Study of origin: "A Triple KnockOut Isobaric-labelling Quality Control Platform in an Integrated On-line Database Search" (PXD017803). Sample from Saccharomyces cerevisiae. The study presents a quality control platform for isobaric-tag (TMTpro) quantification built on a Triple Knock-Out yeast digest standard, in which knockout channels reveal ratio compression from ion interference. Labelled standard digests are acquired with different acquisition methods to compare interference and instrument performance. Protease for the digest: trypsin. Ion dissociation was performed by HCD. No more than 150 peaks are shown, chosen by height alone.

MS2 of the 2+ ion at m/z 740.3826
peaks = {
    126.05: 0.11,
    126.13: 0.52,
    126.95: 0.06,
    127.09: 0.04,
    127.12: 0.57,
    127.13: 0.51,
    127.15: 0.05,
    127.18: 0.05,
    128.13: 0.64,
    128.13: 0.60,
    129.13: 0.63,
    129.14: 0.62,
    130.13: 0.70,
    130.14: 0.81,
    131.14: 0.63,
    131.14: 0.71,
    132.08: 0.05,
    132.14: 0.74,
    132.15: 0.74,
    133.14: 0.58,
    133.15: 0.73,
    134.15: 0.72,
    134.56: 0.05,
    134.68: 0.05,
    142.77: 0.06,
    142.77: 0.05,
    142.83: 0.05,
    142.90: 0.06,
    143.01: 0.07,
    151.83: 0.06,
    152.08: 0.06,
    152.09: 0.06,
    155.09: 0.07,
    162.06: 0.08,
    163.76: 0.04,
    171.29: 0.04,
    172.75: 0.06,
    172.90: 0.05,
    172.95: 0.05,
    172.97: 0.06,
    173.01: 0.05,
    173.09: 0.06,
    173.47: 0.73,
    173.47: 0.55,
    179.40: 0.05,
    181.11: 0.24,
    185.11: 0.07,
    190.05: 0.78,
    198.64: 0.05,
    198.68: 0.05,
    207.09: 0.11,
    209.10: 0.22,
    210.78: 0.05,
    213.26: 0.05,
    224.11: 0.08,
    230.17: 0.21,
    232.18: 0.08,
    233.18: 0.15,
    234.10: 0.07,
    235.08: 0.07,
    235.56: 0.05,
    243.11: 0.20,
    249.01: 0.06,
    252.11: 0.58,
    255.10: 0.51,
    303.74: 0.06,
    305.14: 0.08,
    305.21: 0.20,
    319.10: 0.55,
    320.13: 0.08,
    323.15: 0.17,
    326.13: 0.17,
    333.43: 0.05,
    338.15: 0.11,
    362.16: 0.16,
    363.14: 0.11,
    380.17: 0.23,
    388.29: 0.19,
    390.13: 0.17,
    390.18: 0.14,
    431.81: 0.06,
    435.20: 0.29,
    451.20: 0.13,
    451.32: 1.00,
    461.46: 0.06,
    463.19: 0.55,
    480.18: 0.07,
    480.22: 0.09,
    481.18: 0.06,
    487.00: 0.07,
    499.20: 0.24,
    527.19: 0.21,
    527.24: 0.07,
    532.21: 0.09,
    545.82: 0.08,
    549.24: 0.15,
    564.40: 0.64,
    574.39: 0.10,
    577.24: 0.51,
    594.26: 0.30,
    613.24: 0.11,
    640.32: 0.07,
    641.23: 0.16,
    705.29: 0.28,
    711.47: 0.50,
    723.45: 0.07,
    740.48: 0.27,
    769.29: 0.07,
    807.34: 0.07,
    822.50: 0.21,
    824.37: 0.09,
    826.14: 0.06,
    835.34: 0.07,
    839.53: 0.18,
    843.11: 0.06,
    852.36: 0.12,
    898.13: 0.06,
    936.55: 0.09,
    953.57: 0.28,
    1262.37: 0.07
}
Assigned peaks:
162.06: a1
190.05: b1
255.10: b4-H2O++
305.21: whole tag
319.10: b2
320.13: internal-EAH-H2O
323.15: internal-AHN
326.13: b3-CH4SO
338.15: internal-EAH
380.17: internal-HNQ
390.13: b3
390.18: internal-NQF
451.20: internal-AHNQ
451.32: y1
463.19: b4-CH4SO
499.20: a4
527.19: b4
527.24: internal-HNQF
545.82: y6++
564.40: y2
577.24: b5-CH4SO
613.24: a5
641.23: b5
705.29: b6-CH4SO
711.47: y3
769.29: b6
822.50: y4-NH3
839.53: y4
852.36: b7-CH4SO
936.55: y5-NH3
953.57: y5
What it could be:
- (ac)-M(ox)EAHNQFLK(itraq8): 99%
Calculated mass: 1478.7495 Da
Matched intensity: 32%
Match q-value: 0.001
Protein match: Ribonucleoside-diphosphate reductase small chain 2 (RNR4, P49723)
Measured neutral mass: 1478.751 Da